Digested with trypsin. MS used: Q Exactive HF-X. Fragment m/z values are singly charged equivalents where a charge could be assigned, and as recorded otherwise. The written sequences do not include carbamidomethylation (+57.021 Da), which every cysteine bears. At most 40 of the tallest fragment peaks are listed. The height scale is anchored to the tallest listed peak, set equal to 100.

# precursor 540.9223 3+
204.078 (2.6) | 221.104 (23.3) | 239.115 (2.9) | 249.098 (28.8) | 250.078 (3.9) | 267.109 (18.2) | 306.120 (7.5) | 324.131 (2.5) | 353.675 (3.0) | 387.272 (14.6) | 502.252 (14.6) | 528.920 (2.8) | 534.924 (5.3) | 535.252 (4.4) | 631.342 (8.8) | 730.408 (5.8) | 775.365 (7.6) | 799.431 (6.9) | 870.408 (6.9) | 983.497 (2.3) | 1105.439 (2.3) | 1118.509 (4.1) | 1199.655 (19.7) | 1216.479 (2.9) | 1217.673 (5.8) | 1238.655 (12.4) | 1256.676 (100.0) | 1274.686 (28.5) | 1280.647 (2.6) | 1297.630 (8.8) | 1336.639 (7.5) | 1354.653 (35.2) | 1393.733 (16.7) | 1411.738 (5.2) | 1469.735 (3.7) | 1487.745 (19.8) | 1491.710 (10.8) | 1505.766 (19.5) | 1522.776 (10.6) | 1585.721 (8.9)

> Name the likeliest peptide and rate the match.
* EHGPFRS(ph)VEDLVR (99%)

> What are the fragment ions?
{"y3": 387.27, "y5": 631.34, "y6": 730.41, "y10": 1297.63, "y11": 1354.65, "y12": 1491.71, "b2": 267.11, "b3": 324.13, "y7-H3PO4": 799.43, "y10-H3PO4": 1199.66, "y11-H3PO4": 1256.68, "y11-H2O": 1336.64, "y12-H3PO4": 1393.73, "b2-H2O": 249.10, "b3-H2O": 306.12, "b6-H2O²⁺": 353.68, "b10-H2O": 1216.48, "a2": 239.12, "p-H2O³⁺": 534.92, "p-NH3³⁺": 535.25}

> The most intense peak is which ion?
mz=1256.676; ion=y11-H3PO4; description=the last 11 residues (GPFRSVEDLVR), charge 1+ after loss of phosphoric acid